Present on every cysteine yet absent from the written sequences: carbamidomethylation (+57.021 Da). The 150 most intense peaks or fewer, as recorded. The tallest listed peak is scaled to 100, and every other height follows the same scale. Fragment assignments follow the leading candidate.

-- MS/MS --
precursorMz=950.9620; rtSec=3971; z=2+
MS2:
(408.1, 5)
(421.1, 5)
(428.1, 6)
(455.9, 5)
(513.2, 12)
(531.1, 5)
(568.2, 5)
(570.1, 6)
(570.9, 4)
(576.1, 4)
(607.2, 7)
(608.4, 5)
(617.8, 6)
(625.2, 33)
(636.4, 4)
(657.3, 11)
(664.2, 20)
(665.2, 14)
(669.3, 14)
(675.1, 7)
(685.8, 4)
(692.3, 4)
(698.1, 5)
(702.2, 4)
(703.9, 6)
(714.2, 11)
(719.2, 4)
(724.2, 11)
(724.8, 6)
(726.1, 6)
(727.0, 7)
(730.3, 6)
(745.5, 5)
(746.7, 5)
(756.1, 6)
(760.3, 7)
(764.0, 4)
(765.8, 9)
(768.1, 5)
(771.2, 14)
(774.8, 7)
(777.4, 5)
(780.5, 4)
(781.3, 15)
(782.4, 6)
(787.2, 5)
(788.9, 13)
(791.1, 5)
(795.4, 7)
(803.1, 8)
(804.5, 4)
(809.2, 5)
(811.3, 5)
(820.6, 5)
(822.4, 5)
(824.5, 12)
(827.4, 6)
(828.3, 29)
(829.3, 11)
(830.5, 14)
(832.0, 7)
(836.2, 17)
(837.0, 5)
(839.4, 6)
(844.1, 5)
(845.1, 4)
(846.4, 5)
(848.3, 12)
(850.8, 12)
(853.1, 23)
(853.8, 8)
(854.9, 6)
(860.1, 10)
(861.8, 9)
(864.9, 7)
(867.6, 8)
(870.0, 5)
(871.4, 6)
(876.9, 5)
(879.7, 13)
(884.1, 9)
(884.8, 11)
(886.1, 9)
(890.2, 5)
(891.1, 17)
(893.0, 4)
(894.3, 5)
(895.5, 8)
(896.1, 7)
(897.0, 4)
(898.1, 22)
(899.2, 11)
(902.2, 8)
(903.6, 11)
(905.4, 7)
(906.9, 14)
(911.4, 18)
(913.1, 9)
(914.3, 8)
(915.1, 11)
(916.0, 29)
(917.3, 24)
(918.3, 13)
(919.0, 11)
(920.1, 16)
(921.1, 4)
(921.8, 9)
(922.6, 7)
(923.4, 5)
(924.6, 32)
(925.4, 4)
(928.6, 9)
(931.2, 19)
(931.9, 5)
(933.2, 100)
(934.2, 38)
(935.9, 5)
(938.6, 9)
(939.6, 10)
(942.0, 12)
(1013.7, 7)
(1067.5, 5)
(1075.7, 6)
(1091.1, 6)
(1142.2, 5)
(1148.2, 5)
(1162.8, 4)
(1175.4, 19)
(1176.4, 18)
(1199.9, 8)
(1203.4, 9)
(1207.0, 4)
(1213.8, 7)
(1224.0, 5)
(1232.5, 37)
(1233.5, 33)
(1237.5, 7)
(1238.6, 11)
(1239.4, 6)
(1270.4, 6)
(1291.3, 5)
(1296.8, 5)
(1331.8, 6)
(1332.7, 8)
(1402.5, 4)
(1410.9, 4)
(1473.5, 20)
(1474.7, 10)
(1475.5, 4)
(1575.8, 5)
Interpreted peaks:
b4 428.1
b6 570.1
y5 664.2
b7 669.3
b8 726.1
y6 777.4
y7 848.3
b10 924.6
parent-H2O²⁺ 942.0
y10 1175.4
y11 1232.5
y11 iso1 1233.5
b13 1237.5
y13 1402.5
y14 1473.5
y14 iso1 1474.7
Sequences that fit: {"CPAVAAVGPTEALPDYNR": "90%"}
PTMs: only the fixed ones
Monoisotopic mass: 1899.9149 Da
Intensity explained: 16%
Backbone bonds with an ion: 9 of 17
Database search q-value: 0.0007
Residues whose order the peaks leave open: C1-V4, P9-T10, P14-R18

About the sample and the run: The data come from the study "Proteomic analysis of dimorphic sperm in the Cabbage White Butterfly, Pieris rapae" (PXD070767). Species sampled: Pieris rapae rapae. The study characterizes the sperm proteome of the Cabbage White butterfly, comparing fertilizing eupyrene sperm with anucleate apyrene sperm. Sperm morphs were separated by panning from wild-caught adult males, pooled three males per biological replicate (six per morph), and analyzed label-free with technical replicates. Recorded for this sample: health: wild-caught adult male. The peptides come from proteins digested with trypsin. Spectra were acquired by CID fragmentation; the instrument was Orbitrap Fusion Lumos. Fragments were measured at unit resolution, so match them within 0.5 m/z.